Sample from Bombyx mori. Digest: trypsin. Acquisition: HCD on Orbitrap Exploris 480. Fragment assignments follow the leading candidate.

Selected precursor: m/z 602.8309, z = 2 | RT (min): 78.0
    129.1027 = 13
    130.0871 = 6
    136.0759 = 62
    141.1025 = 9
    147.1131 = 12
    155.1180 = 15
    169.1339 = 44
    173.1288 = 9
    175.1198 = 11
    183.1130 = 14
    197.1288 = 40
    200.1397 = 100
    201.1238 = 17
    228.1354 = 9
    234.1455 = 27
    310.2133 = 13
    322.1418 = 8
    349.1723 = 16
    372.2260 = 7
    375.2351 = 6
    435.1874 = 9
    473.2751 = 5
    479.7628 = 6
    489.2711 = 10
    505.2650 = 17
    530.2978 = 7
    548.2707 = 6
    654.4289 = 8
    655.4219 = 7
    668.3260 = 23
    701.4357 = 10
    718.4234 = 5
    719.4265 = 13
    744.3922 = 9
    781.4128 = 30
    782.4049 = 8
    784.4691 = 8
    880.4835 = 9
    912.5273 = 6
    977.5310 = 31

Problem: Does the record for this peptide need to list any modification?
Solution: Yes, this peptide has deamidation on N9.

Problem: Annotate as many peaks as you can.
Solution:
mz,ion
147.1131,y(1) +K
234.1455,y(2) +S
349.1723,y(3) +N[+0.9840]
505.2650,y(5) +GV
668.3260,y(6) +Y
781.4128,y(7) +I
880.4835,y(8) +V
977.5310,y(9) +P
489.2711,y(9)^2
228.1354,b(2) +NI
129.1027,y(1)-H2O
130.0871,y(1)-NH3
200.1397,a(2)
169.1339,internal-PV-CO
197.1288,internal-PV
310.2133,internal-IPV
435.1874,internal-YGVN[+0.9840]
473.2751,internal-PVIY
530.2978,internal-PVIYG
136.0759,imm. Y

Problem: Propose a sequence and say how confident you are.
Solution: NIPVIYGVN[+0.9840]SK - 99%

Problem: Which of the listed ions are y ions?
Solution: y1, y2, y3, y5, y6, y7, y8 and y9.

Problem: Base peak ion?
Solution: Ion a(2) is the peak at m/z 200.1397: the first 2 residues (NI), charge 1+, minus CO.

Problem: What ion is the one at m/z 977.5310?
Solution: The peak at m/z 977.5310 belongs to y(9), i.e. the last 9 residues (PVIYGVNSK), charge 1+.

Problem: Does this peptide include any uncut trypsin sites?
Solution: No site was missed.